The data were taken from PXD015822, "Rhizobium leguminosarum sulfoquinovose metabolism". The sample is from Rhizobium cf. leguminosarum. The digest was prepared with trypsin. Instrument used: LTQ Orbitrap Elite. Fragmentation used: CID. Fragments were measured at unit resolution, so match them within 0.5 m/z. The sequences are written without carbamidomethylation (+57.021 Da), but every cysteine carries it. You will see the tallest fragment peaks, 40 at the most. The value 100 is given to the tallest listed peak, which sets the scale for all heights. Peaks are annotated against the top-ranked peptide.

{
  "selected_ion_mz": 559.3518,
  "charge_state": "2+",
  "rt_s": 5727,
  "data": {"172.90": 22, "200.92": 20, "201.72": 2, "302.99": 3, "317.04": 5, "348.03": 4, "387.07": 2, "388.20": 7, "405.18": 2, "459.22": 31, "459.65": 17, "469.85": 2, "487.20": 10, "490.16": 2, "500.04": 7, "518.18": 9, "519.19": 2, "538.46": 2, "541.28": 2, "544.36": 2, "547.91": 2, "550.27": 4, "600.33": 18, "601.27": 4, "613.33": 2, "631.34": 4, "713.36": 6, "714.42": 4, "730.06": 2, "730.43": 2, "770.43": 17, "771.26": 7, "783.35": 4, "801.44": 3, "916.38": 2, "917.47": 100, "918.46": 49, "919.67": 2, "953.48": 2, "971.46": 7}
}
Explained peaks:
- y3 +GLK, 317.04
- y4 +A, 388.20
- y5 +V, 487.20
- y6 +I, 600.33
- y7 +L, 713.36
- y8 +G, 770.43
- y9 +F, 917.47
- y9 2+, 459.22
- b2 +TV, 200.92
- b3 +F, 348.03
- b5 +GL, 518.18
- b6 +I, 631.34
- b7 +V, 730.43
- b8 +A, 801.44
- b10 +GL, 971.46
- b4-H2O, 387.07
- b6-H2O, 613.33
- b8-H2O, 783.35
- b10-H2O, 953.48
- a2, 172.90
- p-H2O 2+, 550.27
- b5 13C, 519.19
- y6 13C, 601.27
- y8 13C, 771.26
- y9 13C, 918.46
Best hit: TVFGLIVAGLK
Conf.: 99%
Molecular formula: C54H92N12O13 | Mass error: -1.5 ppm | Precursor neutral mass: 1116.689 Da | Order not shown by the fragments: T1-V2, G9-L10